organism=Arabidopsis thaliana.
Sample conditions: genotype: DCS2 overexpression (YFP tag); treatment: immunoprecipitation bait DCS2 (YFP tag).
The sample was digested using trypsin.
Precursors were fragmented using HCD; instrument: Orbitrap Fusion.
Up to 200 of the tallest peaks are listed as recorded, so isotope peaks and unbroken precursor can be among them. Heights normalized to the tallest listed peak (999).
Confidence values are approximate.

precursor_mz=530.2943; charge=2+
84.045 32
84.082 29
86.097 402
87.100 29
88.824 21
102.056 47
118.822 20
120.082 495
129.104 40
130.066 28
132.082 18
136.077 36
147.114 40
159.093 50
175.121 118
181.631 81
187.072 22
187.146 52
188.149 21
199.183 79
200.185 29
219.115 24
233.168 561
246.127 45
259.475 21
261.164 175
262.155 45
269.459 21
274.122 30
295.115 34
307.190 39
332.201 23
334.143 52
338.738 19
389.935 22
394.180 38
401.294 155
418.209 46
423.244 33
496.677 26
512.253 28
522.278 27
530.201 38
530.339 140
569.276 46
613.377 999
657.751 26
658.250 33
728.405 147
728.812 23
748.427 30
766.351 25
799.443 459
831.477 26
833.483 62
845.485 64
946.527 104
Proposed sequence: LFADPDIIR
Match confidence: almost certain
Close rivals: n/a
Formula: C49H78N12O14; Calculated mass: 1058.5760 Da; Mass error: -1.9 ppm; Order not shown by the fragments: L1-F2, P5-D6
Annotated peaks: [(86.097, "immonium L/I"), (87.100, "immonium L/I isotope"), (120.082, "immonium F"), (175.121, "y1"), (187.072, "AD internal"), (219.115, "FA internal"), (233.168, "a2"), (261.164, "b2"), (307.190, "y5 2+"), (332.201, "b3"), (334.143, "FAD internal"), (401.294, "y3"), (613.377, "y5"), (728.405, "y6"), (799.443, "y7")]